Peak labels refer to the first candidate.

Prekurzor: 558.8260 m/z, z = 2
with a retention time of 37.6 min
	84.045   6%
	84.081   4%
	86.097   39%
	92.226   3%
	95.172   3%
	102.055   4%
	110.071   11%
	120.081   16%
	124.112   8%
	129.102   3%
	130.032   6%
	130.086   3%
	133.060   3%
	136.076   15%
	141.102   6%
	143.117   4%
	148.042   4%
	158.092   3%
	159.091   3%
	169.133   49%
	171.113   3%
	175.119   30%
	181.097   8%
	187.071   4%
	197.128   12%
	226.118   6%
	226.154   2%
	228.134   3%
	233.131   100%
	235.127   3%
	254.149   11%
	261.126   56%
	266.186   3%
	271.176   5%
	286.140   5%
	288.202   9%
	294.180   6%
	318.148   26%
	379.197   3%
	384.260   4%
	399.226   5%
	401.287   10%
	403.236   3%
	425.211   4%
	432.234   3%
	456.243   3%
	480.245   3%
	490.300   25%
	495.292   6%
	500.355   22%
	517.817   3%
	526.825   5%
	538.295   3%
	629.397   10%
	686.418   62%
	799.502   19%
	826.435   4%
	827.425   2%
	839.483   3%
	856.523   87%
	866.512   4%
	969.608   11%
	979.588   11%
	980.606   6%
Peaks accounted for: 175.119 y1 +R | 288.202 y2 +I | 401.287 y3 +L | 500.355 y4 +V | 629.397 y5 +E | 686.418 y6 +G | 799.502 y7 +L | 856.523 y8 +G | 969.608 y9 +L | 261.126 b2 +M[Oxidation]L | 318.148 b3 +G | 158.092 y1-NH3 | 271.176 y2-NH3 | 384.260 y3-NH3 | 197.128 b2-CH4SO | 254.149 b3-CH4SO | 233.131 a2 | 526.825 p-CH4SO^2 | 143.117 internal LG-CO | 171.113 internal LG | 187.071 internal GE | 228.134 internal GLG | 286.140 internal GEV | 399.226 internal LGEV | 84.045 imm. E-H2O | 86.097 imm. L/I | 102.055 imm. E
Best hit: M[Oxidation]LGLGEVLIR
Reliability: very strong, 99%
PTMs: oxidation on M1 | Formula: C49H89N13O14S | Monoisotopic mass: 1115.6373 Da | Matched intensity: 69% | Cleavages seen: 9 of 9 | Protein match: Hemolectin (Hml, Q9U5D0) | Location: 949-958 | Observed mass: 1115.637 Da | Residues the ladder does not order: none

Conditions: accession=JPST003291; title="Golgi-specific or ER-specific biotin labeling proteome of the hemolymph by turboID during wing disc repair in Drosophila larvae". The sample originates from Drosophila melanogaster. The sample: material: larval hemolymph; genotype: fat body Mgat2-V5-TurboID (Golgi-targeted); treatment: wing disc ablation. Proteins were proteolysed with trypsin. Spectra were acquired by HCD fragmentation; the instrument was Q Exactive.